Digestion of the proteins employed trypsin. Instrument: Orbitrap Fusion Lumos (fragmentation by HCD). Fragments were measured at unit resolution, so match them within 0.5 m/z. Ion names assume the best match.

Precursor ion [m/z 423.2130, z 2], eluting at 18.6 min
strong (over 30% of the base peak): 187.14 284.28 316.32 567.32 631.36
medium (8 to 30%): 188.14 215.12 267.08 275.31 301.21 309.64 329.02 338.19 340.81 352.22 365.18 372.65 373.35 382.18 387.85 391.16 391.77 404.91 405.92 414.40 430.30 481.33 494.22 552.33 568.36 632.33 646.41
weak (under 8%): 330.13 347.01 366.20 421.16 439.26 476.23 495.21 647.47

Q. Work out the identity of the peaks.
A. y3 at 365.18, y4 at 494.22, y5 at 631.36, y5++ at 316.32, b2 at 215.12, b3 at 352.22, b4 at 481.33, b5 at 552.33, y4-H2O at 476.23, a2 at 187.14, prec-H2O++ at 414.40, y4 iso1 at 495.21, y5 iso1 at 632.33

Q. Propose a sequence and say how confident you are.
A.
  TLHEAM[Oxidation]K: almost certain, 99%

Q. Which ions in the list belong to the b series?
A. b2, b3, b4 and b5.

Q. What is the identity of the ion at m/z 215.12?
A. m/z 215.12 is identified as b2, representing the first 2 residues (TL), charge 1+.

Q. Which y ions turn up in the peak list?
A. y3, y4 and y5.

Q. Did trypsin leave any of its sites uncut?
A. Missed sites: 0.